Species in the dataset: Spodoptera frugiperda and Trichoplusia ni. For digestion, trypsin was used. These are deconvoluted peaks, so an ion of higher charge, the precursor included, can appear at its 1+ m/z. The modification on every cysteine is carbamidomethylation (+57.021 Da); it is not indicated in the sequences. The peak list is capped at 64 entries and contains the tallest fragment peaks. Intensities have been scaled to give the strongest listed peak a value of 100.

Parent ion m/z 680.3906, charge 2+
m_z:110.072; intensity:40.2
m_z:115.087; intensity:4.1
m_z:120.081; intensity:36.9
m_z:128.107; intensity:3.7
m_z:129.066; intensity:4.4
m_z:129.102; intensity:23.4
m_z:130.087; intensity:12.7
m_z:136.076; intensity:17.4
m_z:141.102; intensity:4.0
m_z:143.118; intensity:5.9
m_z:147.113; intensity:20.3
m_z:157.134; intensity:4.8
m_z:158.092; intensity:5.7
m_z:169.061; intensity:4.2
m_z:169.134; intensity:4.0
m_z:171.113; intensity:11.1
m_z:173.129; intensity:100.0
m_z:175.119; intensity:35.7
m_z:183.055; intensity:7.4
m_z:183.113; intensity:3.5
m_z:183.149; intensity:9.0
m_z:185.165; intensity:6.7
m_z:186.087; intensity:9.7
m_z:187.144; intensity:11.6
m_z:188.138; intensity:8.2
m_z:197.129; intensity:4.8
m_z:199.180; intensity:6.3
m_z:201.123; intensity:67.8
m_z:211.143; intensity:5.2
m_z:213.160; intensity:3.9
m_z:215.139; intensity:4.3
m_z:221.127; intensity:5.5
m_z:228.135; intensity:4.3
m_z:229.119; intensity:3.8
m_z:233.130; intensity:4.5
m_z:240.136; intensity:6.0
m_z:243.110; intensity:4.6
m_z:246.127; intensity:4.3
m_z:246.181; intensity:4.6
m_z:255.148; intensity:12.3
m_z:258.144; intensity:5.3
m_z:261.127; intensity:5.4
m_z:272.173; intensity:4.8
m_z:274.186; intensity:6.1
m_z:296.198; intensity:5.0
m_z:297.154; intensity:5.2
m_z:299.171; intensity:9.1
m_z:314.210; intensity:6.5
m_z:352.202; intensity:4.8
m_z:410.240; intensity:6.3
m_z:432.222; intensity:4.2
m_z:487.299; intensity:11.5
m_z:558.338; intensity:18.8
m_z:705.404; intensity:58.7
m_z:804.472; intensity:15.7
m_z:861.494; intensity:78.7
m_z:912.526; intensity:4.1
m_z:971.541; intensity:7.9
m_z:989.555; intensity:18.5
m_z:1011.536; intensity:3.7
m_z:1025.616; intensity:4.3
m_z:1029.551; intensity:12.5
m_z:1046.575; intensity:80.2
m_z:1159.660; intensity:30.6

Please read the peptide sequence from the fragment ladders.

Taking the precursor at m/z 680.3906 with its charge of 2+, we get a neutral mass of 1358.767 Da.

y ladder, read from the C-terminal end, beginning with water plus a proton (19.018):
y1 175.119: +156.101 = R
y2 274.186: +99.067 = V
y4 487.299: +213.113 = possibly G + R, or N + V
y5 558.338: +71.039 = A
y6 705.404: +147.066 = F
y7 804.472: +99.068 = V
y8 861.494: +57.022 = G
y9 989.555: +128.061 = Q
y10 1046.575: +57.020 = G
y11 1159.660: +113.085 = L/I
How far from the last y ion to MH+? 200.11 = possibly L/I + S, or T + V

Beginning at a proton (1.007), read the b ions from the N-terminus:
b2 201.123: +200.116 = possibly L/I + S, or T + V
b3 314.210: +113.087 = L/I

Combined: [200.116 Da]LGQGVFA[213.113 Da]VR. These steps give only the mass of each gap. Each L may be isoleucine.

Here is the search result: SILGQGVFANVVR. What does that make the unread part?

200.116: SI, 200.116 by calculation
213.113: NV, 213.111 by calculation
The whole peptide comes to 1358.767 Da, against 1358.767 measured.

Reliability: near certain, 99%
Annotation: 175.119 y1 +R | 274.186 y2 +V | 487.299 y4 +NV | 558.338 y5 +A | 705.404 y6 +F | 804.472 y7 +V | 861.494 y8 +G | 989.555 y9 +Q | 1046.575 y10 +G | 1159.660 y11 +L | 201.123 b2 +SI | 314.210 b3 +L | 158.092 y1-NH3 | 1029.551 y10-NH3 | 183.113 b2-H2O | 296.198 b3-H2O | 173.129 a2 | 143.118 int LG-CO | 171.113 int LG | 186.087 int GQ | 243.110 int GQG | 299.171 int LGQ | 432.222 int QGVF | 120.081 imm F